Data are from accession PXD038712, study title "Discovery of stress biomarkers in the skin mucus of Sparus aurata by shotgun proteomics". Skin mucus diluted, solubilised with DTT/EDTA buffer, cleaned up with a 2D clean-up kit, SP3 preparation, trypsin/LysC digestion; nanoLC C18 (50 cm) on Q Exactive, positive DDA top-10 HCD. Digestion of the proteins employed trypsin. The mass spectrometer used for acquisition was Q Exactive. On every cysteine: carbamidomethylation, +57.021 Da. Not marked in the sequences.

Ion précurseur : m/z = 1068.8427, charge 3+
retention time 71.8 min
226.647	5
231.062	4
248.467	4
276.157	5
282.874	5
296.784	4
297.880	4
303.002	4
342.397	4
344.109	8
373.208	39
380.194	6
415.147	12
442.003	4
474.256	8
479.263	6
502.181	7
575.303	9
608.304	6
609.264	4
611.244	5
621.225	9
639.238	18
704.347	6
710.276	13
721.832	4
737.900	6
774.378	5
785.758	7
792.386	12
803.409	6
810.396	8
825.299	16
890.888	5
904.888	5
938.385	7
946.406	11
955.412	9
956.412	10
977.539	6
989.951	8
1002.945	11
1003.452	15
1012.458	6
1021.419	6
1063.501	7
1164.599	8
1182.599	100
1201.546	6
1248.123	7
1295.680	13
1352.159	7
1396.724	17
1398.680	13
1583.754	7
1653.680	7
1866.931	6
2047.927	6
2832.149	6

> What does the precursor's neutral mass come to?
Result 3203.506 Da; calc: (m/z − 1.00728) × 3.

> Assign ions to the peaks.
231.062: internal DD
276.157: y2
344.109: b3
373.208: y3
380.194: internal PGPQ
415.147: b4
474.256: y4
479.263: internal PGPQV
502.181: b5
575.303: y5
608.304: internal PGPQVE
611.244: a6
621.225: b6-H2O
639.238: b6
704.347: y6
710.276: b7
803.409: y7
825.299: b8
904.888: b18^2+
938.385: b9
946.406: b19-H2O^2+
955.412: b19^2+
1002.945: b20-H2O^2+
1003.452: b20-H2O^2+ isotope
1021.419: b10-H2O
1164.599: y11-H2O
1182.599: y11
1201.546: b24^2+
1248.123: y24^2+
1295.680: y12
1352.159: y26^2+
1396.724: y13

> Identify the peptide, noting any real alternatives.
1) (+42.01)-ADDASHADLTNSVSGSTHTIPGPQVETTPEK, highly likely, 90%

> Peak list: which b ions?
b3, b4, b5, b6, b7, b8, b9, b18, b19 and b24.